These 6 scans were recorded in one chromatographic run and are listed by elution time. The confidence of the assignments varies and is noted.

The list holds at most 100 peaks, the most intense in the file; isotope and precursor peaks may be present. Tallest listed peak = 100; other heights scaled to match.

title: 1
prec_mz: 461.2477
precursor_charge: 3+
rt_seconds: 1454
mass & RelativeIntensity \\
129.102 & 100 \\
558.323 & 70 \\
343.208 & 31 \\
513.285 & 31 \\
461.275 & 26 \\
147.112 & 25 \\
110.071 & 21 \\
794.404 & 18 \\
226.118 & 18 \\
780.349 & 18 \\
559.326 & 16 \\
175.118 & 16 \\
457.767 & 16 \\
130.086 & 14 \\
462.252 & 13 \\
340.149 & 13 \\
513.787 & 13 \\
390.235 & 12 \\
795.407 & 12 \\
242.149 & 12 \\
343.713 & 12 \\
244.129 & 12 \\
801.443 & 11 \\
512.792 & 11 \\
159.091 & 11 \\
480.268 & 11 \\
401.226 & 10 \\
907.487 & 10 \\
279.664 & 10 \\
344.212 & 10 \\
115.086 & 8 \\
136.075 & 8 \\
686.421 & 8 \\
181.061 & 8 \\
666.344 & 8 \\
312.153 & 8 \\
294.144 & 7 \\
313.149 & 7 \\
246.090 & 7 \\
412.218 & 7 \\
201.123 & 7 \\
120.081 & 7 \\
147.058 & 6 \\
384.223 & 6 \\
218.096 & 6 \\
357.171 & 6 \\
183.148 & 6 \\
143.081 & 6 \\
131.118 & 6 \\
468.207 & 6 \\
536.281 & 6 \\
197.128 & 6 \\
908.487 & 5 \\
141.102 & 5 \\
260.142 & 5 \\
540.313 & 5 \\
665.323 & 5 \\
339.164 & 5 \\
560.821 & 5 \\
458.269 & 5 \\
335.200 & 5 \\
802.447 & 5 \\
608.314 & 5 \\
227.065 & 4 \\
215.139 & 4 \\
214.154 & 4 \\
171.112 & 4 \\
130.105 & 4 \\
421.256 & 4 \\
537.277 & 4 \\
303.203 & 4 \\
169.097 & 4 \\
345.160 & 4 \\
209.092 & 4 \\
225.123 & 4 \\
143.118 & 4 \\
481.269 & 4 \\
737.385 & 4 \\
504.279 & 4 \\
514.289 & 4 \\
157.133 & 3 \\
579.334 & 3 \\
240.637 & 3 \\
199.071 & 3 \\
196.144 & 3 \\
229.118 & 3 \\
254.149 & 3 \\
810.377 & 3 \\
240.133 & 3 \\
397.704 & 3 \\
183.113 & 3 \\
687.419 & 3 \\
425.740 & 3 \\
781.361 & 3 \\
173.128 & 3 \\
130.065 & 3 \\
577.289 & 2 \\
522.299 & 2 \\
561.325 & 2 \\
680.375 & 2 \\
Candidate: [-18.0106]-EDLQLDKPASGVK
ID confidence: 70%
Other candidates: something else (30%)
Fragment matches: y1-H2O 129.102 | y6 558.323 | y10-NH3++ 513.285 | y1 147.112 | int(SGV-H2O) 226.118 | y6 isotope 559.326 | y9++ 457.767 | y1-NH3 130.086 | b3 340.149 | y10-NH3++ isotope 513.787 | y4 390.235 | int(SGV) 244.129 | y8 801.443 | y10-H2O++ 512.792 | y8++ 401.226 | y6++ 279.664 | y7 686.421 | a3 312.153 | int(PASG) 313.149 | int(DKPA) 412.218 | int(KPAS) 384.223 | b4 468.207 | y6-H2O 540.313 | y9++ isotope 458.269 | y7-NH3++ 335.200 | y8 isotope 802.447 | b2 227.065 | y1-H2O isotope 130.105 | y3 303.203 | y10-NH3++ 2nd isotope 514.289 | a2 199.071 | y7 isotope 687.419

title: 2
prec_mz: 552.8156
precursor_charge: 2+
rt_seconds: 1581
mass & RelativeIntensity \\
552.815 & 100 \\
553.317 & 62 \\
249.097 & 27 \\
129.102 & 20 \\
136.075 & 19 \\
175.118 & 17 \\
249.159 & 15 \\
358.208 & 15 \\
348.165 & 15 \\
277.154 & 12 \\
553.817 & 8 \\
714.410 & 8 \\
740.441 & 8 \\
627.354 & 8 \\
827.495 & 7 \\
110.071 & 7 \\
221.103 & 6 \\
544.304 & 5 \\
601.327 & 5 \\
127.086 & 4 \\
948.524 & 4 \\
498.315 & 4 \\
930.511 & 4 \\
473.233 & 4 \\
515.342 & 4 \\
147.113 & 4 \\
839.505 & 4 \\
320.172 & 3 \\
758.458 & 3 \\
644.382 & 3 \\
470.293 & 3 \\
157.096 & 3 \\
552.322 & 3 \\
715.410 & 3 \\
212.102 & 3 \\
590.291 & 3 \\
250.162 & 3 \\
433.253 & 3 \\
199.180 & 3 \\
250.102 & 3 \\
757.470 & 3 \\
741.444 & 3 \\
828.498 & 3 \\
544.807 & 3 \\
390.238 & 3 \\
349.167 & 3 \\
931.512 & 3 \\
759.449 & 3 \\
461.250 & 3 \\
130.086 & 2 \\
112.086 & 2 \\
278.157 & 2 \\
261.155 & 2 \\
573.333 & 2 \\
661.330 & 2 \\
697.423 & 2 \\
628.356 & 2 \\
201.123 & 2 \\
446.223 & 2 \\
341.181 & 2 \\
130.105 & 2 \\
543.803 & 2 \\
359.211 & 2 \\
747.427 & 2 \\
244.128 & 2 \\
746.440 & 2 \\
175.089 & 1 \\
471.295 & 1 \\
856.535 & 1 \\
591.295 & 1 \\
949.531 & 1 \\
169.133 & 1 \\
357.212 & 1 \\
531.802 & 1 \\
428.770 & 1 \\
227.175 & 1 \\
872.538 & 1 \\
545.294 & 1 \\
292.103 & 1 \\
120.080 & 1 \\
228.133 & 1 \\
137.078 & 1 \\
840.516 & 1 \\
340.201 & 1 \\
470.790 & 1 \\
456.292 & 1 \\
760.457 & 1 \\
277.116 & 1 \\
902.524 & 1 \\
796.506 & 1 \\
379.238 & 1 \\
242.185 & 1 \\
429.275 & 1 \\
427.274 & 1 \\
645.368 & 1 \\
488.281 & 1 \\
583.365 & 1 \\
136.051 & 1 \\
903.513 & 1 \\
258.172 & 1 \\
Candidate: [-18.0106]-EHVIEALRR
ID confidence: 70%
Other candidates: something else (30%)
Fragment matches: precursor++ 552.815 | precursor++ isotope 553.317 | b2 249.097 | y1 175.118 | b3 348.165 | precursor++ 2nd isotope 553.817 | y6-NH3 740.441 | y5-NH3 627.354 | imm. H 110.071 | a2 221.103 | precursor-NH3++ 544.304 | y4-NH3 498.315 | b8 930.511 | y4 515.342 | y7-NH3 839.505 | a3 320.172 | y5 644.382 | b5 590.291 | a4 433.253 | b2 isotope 250.102 | y6 757.470 | y6-NH3 isotope 741.444 | precursor-NH3++ isotope 544.807 | b3 isotope 349.167 | b8 isotope 931.512 | b4 461.250 | imm. R-NH3 112.086 | b6 661.330 | y5-NH3 isotope 628.356 | y7 856.535 | b5 isotope 591.295 | y7++ 428.770 | y7-NH3 isotope 840.516 | y6++ 379.238 | y7++ isotope 429.275 | y3-NH3 427.274 | y4++ 258.172

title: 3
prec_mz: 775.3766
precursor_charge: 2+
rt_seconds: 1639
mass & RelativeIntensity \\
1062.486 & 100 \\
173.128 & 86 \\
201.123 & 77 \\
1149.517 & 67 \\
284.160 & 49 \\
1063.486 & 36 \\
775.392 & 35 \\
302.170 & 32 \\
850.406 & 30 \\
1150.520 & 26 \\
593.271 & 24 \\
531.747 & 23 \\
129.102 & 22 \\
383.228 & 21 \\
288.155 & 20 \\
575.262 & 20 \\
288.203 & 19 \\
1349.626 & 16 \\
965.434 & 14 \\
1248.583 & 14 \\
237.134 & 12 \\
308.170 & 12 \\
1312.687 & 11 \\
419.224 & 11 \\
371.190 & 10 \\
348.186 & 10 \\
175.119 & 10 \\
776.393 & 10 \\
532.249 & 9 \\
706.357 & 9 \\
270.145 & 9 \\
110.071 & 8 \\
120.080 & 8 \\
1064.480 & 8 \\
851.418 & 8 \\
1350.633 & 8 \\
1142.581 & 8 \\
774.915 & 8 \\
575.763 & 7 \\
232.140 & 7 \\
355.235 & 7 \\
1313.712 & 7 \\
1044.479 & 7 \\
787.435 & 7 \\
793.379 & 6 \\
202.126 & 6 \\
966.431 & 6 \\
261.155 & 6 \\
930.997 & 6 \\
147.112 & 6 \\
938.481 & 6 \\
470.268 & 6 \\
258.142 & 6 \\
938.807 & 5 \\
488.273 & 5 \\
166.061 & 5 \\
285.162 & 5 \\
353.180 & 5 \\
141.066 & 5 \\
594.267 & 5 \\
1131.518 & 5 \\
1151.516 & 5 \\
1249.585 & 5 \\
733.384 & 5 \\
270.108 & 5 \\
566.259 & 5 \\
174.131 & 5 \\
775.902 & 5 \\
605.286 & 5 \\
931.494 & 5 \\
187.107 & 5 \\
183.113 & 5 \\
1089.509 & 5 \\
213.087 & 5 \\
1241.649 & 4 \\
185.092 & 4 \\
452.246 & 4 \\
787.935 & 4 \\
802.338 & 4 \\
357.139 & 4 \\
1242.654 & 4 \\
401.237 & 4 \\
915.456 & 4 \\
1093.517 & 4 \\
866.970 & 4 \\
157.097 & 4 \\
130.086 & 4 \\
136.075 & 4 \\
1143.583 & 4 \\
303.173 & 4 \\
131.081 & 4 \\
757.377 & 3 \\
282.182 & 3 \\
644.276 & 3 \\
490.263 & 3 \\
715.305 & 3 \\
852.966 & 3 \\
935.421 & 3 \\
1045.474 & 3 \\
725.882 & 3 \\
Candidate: TVTVSPDGSLC[+71.0371]ASGGK
ID confidence: 90%
Other candidates: none in contention
Fragment matches: y11 1062.486 | a2 173.128 | b2 201.123 | y12 1149.517 | b3-H2O 284.160 | y11 isotope 1063.486 | b3 302.170 | y9 850.406 | y12 isotope 1150.520 | y6 593.271 | y11++ 531.747 | y1-H2O 129.102 | b4-H2O 383.228 | int(TVS) 288.155 | y12++ 575.262 | y14 1349.626 | y10 965.434 | y13 1248.583 | y5 419.224 | y4 348.186 | y11++ isotope 532.249 | y7 706.357 | int(TVS-H2O) 270.145 | y14 isotope 1350.633 | y12++ isotope 575.763 | y11-H2O 1044.479 | y8 793.379 | b2 isotope 202.126 | y10 isotope 966.431 | y3 261.155 | y1 147.112 | int(GSL) 258.142 | b5 488.273 | b3-H2O isotope 285.162 | y12 2nd isotope 1151.516 | y13 isotope 1249.585 | int(PDG) 270.108 | y12-H2O++ 566.259 | a2 isotope 174.131 | y2-NH3 187.107 | b2-H2O 183.113 | int(PD) 213.087 | int(SP) 185.092 | int(SPDG) 357.139 | b4 401.237 | int(SP-CO) 157.097 | y1-NH3 130.086 | b3 isotope 303.173 | b8 757.377 | y11-H2O isotope 1045.474

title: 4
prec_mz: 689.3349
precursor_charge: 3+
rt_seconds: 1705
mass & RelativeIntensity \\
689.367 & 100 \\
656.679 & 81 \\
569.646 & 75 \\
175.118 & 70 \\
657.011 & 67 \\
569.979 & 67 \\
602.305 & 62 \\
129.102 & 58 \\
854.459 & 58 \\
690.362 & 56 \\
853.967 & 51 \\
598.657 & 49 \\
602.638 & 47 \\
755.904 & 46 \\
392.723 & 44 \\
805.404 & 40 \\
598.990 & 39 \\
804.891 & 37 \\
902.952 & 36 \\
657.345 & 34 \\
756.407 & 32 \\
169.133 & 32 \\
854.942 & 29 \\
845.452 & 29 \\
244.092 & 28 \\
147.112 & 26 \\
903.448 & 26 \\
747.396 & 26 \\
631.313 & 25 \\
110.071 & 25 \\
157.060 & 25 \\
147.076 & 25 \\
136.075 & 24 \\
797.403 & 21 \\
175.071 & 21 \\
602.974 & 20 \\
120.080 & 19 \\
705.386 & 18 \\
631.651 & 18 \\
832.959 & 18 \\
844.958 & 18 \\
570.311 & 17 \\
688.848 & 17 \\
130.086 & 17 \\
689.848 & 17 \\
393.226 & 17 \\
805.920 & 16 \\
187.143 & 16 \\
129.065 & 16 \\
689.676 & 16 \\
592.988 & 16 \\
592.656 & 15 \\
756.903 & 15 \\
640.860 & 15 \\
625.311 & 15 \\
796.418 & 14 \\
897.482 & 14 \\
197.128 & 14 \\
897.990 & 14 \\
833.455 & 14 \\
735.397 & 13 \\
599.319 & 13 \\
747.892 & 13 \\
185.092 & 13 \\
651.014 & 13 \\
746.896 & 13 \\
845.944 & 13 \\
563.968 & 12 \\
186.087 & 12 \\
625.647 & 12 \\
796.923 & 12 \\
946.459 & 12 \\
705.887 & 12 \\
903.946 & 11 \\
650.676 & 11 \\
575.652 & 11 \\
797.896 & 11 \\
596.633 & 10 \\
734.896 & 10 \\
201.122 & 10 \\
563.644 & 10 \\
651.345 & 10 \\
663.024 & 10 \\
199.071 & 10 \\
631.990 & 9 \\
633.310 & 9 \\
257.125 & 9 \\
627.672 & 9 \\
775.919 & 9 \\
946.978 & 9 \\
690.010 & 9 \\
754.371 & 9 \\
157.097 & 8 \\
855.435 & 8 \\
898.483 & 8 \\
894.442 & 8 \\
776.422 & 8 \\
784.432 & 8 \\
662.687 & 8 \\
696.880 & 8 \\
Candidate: SSSPVTELASRS[+79.9663]PIRQDR
ID confidence: 85%
Other candidates: SSSPVTELAS[+79.9663]RSPIRQDR (5%)
The site of the modification is ambiguous.
Molecular formula: C81H141N28O33P | Calculated monoisotopic mass: 2064.9953 Da | Mass error: -6.0 ppm | Bonds covered: 7 of 17 | Residues the ladder does not order: P4-V5, E7-L8, A9-S12, P13-D17
Fragment matches (best match): precursor-H3PO4+++ 656.679 | y1 175.118 | precursor-H3PO4+++ isotope 657.011 | y15+++ 602.305 | y15-H3PO4++ 853.967 | y15+++ isotope 602.638 | y13-H3PO4++ 755.904 | y6++ 392.723 | y13++ 804.891 | y15++ 902.952 | precursor-H3PO4+++ 2nd isotope 657.345 | y13-H3PO4++ isotope 756.407 | b3-H2O 244.092 | y15++ isotope 903.448 | y16+++ 631.313 | b2-H2O 157.060 | a2 147.076 | b2 175.071 | y15+++ 2nd isotope 602.974 | y12-H3PO4++ 705.386 | y16+++ isotope 631.651 | y6++ isotope 393.226 | y13-H3PO4++ 2nd isotope 756.903 | y11-H3PO4++ 640.860 | y16-H3PO4++ 897.482 | y16-H3PO4++ isotope 897.990 | b17++ 946.459 | y12-H3PO4++ isotope 705.887 | y15++ 2nd isotope 903.946 | y16+++ 2nd isotope 631.990 | y10++ 633.310 | b15-H3PO4++ 775.919 | y12++ 754.371 | y15-NH3++ 894.442 | b15-H3PO4++ isotope 776.422 | y6 784.432

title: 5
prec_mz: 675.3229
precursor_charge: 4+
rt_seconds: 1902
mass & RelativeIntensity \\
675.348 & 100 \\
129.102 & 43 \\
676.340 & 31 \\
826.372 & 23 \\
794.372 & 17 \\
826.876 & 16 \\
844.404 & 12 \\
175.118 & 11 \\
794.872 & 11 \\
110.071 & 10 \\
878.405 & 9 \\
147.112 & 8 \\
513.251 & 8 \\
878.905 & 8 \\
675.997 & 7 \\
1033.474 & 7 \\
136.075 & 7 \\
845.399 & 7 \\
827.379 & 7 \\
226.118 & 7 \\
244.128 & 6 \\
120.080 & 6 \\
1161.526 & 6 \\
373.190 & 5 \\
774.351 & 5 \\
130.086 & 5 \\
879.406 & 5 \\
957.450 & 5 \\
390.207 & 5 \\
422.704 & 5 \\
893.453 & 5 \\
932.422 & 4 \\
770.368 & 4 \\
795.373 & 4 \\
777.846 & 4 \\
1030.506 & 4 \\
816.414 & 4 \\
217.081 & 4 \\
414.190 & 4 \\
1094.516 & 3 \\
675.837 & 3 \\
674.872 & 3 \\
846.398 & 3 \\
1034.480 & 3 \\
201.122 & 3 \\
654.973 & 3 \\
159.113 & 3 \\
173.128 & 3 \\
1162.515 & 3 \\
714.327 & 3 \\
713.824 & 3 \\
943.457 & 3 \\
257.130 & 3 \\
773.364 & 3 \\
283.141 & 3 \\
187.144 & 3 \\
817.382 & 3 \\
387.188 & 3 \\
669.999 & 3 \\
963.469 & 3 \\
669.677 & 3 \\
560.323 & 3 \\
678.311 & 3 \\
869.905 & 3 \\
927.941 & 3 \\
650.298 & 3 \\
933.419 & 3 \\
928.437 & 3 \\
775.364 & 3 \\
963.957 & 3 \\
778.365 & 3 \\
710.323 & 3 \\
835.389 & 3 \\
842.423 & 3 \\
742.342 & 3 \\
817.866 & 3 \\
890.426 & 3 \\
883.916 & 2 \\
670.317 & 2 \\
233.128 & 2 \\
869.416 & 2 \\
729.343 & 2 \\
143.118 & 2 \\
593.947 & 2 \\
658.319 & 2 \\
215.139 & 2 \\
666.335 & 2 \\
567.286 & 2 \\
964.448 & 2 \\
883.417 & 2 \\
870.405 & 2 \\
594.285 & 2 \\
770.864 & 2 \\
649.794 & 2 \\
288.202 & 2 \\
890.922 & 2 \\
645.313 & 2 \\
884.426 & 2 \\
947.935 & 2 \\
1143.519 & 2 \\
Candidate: NNRQPYAVSELAGHQTSAE[-18.0106]SWGTGR
ID confidence: 45%
Other candidates: NNRQPYAVSELAGHQTSAES[-18.0106]WGTGR (25%); NNRQPYAVSELAGHQTS[-18.0106]AESWGTGR (10%); something else (20%)
The site of the modification is ambiguous.
Fragment matches (best match): y16-NH3++ 826.372 | y16-NH3++ isotope 826.876 | b7 844.404 | y1 175.118 | imm. H 110.071 | y17++ 878.405 | b4 513.251 | y17++ isotope 878.905 | y10 1033.474 | imm. Y 136.075 | y16-NH3++ 2nd isotope 827.379 | int(QP) 226.118 | y11 1161.526 | y7 774.351 | y17++ 2nd isotope 879.406 | y4 390.207 | b7++ 422.704 | y9 932.422 | y15++ 770.368 | b9 1030.506 | a7 816.414 | int(SE) 217.081 | b7-NH3++ 414.190 | y10 isotope 1034.480 | y14++ isotope 714.327 | y14++ 713.824 | b8 943.457 | b4++ 257.130 | b6 773.364 | b6++ 387.188 | y19++ 963.469 | y13++ 678.311 | y17-NH3++ 869.905 | y18++ 927.941 | y12++ isotope 650.298 | y9 isotope 933.419 | y18++ isotope 928.437 | y21+++ 729.343 | y17-NH3++ isotope 870.405 | y15++ isotope 770.864 | y12++ 649.794 | y6-H2O 645.313 | y11-H2O 1143.519

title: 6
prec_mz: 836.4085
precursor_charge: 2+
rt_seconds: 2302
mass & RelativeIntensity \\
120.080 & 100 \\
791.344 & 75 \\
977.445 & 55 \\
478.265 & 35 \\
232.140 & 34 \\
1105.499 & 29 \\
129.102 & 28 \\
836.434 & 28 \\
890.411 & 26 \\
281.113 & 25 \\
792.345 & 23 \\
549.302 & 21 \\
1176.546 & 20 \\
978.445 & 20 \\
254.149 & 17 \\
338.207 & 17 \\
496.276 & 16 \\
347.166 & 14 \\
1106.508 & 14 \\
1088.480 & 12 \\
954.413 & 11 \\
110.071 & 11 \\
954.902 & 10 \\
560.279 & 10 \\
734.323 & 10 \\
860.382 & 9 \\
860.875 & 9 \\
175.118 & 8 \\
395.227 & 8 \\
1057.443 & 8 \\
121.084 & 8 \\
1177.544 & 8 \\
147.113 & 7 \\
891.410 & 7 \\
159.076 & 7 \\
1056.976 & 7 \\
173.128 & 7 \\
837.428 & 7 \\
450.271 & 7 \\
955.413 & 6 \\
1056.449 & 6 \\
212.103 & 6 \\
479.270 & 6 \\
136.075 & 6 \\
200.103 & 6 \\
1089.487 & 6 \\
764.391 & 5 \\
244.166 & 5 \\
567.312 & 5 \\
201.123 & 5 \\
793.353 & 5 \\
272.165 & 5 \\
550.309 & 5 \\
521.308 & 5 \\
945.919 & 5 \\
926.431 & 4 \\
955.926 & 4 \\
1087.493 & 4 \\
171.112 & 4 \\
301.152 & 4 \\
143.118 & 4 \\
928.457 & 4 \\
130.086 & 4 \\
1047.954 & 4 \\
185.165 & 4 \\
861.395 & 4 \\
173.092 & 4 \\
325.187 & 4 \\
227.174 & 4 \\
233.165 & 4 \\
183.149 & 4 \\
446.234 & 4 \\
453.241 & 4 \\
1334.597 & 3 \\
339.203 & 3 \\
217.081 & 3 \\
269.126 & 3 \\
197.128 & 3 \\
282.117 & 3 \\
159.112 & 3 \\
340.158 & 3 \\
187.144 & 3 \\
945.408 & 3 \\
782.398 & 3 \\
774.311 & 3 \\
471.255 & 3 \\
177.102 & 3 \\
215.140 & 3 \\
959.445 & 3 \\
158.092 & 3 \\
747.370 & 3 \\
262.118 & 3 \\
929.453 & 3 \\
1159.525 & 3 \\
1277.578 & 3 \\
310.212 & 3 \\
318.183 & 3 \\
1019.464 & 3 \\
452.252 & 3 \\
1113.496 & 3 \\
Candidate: [-18.0106]-EILGTAQSVGC[+71.0371]NVDGR
ID confidence: 40%
Other candidates: something else (60%)
Fragment matches: y7 791.344 | y9 977.445 | b5-H2O 478.265 | y2 232.140 | y10 1105.499 | y8 890.411 | y7 isotope 792.345 | b6-H2O 549.302 | y11 1176.546 | y9 isotope 978.445 | b3 338.207 | b5 496.276 | y3 347.166 | y10 isotope 1106.508 | y10-NH3 1088.480 | y5 560.279 | y6 734.323 | y1 175.118 | b4 395.227 | y11 isotope 1177.544 | y8 isotope 891.410 | int(GT) 159.076 | b5-H2O isotope 479.270 | int(AQ) 200.103 | y10-NH3 isotope 1089.487 | b8-H2O 764.391 | b6 567.312 | y7 2nd isotope 793.353 | b6-H2O isotope 550.309 | y10-H2O 1087.493 | int(LG) 171.112 | int(TAQ) 301.152 | int(LG-CO) 143.118 | int(TA) 173.092 | int(IL) 227.174 | y4 446.234 | y13 1334.597 | a2 197.128 | b8 782.398 | y7-NH3 774.311 | y1-NH3 158.092 | y12 1277.578 | a3 310.212

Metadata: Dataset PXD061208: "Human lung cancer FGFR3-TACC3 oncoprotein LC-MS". Sample origin: Homo sapiens. Sample conditions: strain: A549; material: cell lysate immunoprecipitate; genotype: FGFR3 overexpression; extract: anti-FLAG immunoprecipitation. Proteolysis: trypsin. The instrument was Orbitrap Exploris 480, and the fragmentation method was HCD.